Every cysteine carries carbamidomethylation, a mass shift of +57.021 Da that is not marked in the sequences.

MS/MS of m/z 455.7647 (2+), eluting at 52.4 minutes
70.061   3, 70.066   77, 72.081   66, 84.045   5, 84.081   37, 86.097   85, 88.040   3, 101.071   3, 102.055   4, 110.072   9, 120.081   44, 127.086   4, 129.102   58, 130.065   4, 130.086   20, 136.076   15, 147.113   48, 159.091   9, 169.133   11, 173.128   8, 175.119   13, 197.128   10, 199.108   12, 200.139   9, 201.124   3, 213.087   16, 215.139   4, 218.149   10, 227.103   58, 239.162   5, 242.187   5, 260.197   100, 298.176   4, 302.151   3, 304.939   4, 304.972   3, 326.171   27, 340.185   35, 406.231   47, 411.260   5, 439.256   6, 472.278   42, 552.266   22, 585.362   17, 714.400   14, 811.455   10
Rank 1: VPEIPDIK
Confidence: 0.99
Modifications: none | Formula: C42H71N9O13 | Monoisotopic mass: 909.5171 Da | Precursor mass error: -2.5 ppm | Share of listed intensity explained: 85% | Bond coverage: 6 of 7 | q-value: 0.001 | From protein: Uncharacterized protein (DPMN_023156, A0A9D4LMG7) | Position in protein: 128-135 | Taxon: Dreissena polymorpha | Neutral mass: 909.515 Da | Residues whose order the peaks leave open: P5-D6
Fragment annotation:
m/z 147.113: y1
m/z 260.197: y2
m/z 472.278: y4
m/z 585.362: y5
m/z 714.400: y6
m/z 811.455: y7
m/z 406.231: y7 2+
m/z 197.128: b2
m/z 326.171: b3
m/z 439.256: b4
m/z 129.102: y1-H2O
m/z 130.086: y1-NH3
m/z 242.187: y2-H2O
m/z 169.133: a2
m/z 298.176: a3
m/z 411.260: a4
m/z 199.108: internal-PE-CO
m/z 213.087: internal-PD
m/z 227.103: internal-PE
m/z 340.185: internal-PEI
m/z 552.266: internal-PEIPD
m/z 70.066: imm. P
m/z 72.081: imm. V
m/z 84.045: imm. E-H2O
m/z 84.081: imm. K-NH3
m/z 86.097: imm. L/I
m/z 88.040: imm. D
m/z 102.055: imm. E

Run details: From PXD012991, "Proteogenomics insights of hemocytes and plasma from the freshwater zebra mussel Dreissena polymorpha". The sample derives from Dreissena polymorpha. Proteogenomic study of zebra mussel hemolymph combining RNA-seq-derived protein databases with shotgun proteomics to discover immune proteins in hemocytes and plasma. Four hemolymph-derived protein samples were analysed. The protease used was trypsin. Mass spectrometer: Q Exactive.